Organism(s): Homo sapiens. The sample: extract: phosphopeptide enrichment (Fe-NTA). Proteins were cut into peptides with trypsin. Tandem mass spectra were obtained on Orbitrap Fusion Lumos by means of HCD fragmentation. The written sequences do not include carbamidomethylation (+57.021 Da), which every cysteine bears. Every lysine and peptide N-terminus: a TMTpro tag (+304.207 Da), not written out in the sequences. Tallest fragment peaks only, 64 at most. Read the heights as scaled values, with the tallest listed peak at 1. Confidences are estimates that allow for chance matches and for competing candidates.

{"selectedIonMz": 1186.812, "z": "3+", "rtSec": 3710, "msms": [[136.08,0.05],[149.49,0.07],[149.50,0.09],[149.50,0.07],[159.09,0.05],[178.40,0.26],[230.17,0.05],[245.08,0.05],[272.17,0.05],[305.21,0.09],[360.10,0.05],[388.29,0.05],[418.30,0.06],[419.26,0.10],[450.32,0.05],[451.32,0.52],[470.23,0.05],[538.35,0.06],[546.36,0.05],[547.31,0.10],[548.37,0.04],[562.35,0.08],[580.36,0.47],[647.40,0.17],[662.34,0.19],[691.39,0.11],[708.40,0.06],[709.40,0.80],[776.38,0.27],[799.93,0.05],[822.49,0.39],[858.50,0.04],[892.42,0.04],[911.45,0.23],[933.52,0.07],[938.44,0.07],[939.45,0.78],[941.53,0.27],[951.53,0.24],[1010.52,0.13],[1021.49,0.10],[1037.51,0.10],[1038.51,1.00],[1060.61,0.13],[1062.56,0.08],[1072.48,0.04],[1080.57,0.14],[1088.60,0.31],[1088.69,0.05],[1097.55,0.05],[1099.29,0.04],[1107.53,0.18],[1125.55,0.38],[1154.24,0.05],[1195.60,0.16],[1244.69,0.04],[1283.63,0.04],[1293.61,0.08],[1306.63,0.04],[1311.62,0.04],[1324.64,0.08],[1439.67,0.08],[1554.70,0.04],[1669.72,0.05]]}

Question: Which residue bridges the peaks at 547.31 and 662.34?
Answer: A difference of 115.03 is observed; it matches aspartate (D), residue mass 115.03.

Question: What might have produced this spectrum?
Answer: NQDNYVSWS[Phospho]DS[Phospho]EDDDEDEEIEEK
P(correct): 98%
Lower-ranked matches: none in contention

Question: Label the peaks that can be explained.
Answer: 136.08 -> imm(Y); 159.09 -> imm(W); 245.08 -> internal ED; 305.21 -> whole tag; 360.10 -> internal EDD; 419.26 -> b1+; 451.32 -> y1+; 547.31 -> b2+; 562.35 -> y2-H2O+; 580.36 -> y2+; 662.34 -> b3+; 691.39 -> y3-H2O+; 709.40 -> y3+; 776.38 -> b4+; 822.49 -> y4+; 911.45 -> a5+; 933.52 -> y5-H2O+; 939.45 -> b5+; 951.53 -> y5+; 1010.52 -> a6+; 1021.49 -> b6-NH3+; 1038.51 -> b6+; 1062.56 -> y6-H2O+; 1080.57 -> y6+; 1097.55 -> a7+; 1107.53 -> b7-H2O+; 1125.55 -> b7+; 1195.60 -> y7+; 1283.63 -> a8+; 1293.61 -> b8-H2O+; 1306.63 -> y8-H2O+; 1311.62 -> b8+; 1324.64 -> y8+; 1439.67 -> y9+; 1554.70 -> y10+; 1669.72 -> y11+

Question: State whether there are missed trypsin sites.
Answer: Zero missed sites.